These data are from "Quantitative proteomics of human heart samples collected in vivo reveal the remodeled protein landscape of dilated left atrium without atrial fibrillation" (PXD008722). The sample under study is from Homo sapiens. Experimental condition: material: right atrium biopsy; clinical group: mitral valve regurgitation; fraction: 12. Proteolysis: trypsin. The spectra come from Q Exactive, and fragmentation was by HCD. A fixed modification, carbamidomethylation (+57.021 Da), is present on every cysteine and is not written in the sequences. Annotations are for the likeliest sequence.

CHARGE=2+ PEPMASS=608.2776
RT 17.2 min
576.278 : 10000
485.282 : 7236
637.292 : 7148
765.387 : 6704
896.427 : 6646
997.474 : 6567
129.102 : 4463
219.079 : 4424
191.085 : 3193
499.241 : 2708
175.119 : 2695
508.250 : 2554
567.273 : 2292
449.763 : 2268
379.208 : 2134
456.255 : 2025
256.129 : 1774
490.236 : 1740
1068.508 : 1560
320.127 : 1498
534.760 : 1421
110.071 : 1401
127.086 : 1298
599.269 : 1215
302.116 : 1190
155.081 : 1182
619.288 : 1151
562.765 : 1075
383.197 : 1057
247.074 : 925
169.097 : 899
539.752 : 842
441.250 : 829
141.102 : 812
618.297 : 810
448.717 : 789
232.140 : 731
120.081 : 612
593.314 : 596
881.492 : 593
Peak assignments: 120.081 immonium F, 155.081 b2-CH4SO, 175.119 y1, 191.085 a2, 219.079 b2, 232.140 y2, 256.129 b3-CH4SO, 302.116 b3-H2O, 320.127 b3, 379.208 y3, 383.197 y6^2+, 448.717 y7^2+, 490.236 y4-H2O, 499.241 y8^2+, 508.250 y4, 534.760 y9^2+, 576.278 precursor-CH4SO^2+, 599.269 precursor-H2O^2+, 619.288 y5-H2O, 637.292 y5, 765.387 y6, 896.427 y7, 997.474 y8, 1068.508 y9
Sequence: M(ox)ATMKEEFGR (99%)
Modifications: oxidation on M1 | Elemental formula: C50H82N14O17S2 | Monoisotopic mass: 1214.5424 Da | Mass error: -1.4 ppm | Matched intensity: 71% | Backbone bonds with an ion: 9 of 9 | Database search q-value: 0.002 | Neutral mass: 1214.541 Da | Termini: one end was not made by the enzyme